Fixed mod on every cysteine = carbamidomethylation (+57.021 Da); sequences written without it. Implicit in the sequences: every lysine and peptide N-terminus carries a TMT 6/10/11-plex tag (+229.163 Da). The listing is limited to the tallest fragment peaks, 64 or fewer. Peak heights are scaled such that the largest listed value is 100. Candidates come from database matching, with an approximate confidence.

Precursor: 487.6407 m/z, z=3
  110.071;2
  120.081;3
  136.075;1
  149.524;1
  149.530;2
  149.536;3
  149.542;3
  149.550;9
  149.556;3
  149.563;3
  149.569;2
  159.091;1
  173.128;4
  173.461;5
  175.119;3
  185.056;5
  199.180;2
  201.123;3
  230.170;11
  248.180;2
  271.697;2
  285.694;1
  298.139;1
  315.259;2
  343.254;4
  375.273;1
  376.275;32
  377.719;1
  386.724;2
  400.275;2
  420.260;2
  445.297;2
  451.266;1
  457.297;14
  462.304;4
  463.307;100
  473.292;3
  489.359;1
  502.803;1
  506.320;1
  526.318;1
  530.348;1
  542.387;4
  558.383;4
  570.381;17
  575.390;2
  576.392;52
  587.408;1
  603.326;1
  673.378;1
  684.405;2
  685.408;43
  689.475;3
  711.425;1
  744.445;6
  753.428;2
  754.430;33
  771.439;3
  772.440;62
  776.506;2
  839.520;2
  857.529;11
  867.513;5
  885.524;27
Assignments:
376.275 y1 +K
463.307 y2 +S
576.392 y3 +L
689.475 y4 +L
776.506 y5 +S
343.254 b1 +I
400.275 b2 +G
457.297 b3 +G
570.381 b4 +I
685.408 b5 +N[+0.9840]
772.440 b6 +S
885.524 b7 +L
445.297 y2-H2O
558.383 y3-H2O
754.430 b6-H2O
867.513 b7-H2O
315.259 a1
542.387 a4
744.445 a6
857.529 a7
173.128 int. SL-CO
201.123 int. SL
230.170 whole tag
What it could be:
* IGGIN[+0.9840]SLLSK, 99%
Modified residues: deamidation on N5
Intensity explained: 83%
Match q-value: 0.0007

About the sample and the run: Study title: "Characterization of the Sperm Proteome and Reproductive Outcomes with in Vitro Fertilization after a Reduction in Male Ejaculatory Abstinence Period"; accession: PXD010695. The sample under study is from Homo sapiens. Cleavage enzyme: trypsin. These are HCD spectra acquired on Orbitrap Fusion.